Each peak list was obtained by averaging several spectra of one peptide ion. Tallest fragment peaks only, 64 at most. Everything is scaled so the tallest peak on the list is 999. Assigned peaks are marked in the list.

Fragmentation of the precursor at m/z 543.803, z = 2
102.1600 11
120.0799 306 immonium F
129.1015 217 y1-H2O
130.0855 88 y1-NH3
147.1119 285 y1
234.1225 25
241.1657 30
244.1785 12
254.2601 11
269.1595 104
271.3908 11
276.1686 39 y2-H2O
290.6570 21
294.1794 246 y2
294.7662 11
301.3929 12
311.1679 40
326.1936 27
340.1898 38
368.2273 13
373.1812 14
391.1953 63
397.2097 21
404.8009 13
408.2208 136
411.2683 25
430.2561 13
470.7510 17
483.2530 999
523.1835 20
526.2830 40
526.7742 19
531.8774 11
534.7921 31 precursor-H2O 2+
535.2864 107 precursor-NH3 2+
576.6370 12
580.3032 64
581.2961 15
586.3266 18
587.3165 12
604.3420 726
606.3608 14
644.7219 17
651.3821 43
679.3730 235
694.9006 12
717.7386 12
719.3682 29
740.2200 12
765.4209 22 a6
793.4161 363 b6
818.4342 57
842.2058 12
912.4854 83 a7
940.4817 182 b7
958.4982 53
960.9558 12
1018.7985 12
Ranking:
#1 QQLIYFFK (about even)

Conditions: Species of origin: Mus musculus. Peptide fragmentation: HCD.